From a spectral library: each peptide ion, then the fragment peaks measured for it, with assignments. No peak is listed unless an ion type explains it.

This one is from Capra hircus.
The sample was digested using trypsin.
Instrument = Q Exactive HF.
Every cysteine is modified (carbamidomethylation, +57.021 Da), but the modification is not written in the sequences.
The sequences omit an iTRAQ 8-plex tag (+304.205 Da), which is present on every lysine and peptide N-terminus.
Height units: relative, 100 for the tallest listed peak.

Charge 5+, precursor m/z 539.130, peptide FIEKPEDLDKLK
102.055	28	imm E
305.209	39	whole tag
342.129	26	int(PED)
424.283	16	a1
451.317	36	y1
452.276	100	b1
498.851	17	y3(2+)
522.648	4	y8(3+)
537.367	6	a2
556.365	13	y4(2+)
563.854	40	b4(2+)
565.361	32	b2
570.241	5	int(PEDLD)
612.907	9	y5(2+)
661.417	3	y6-H2O(2+)
666.411	3	a3
670.421	11	y6(2+)
694.404	14	b3
725.935	3	y7-H2O(2+)
734.417	4	b7(2+)
734.936	9	y7(2+)
783.469	12	y8(2+)
Assignment confidence: 99%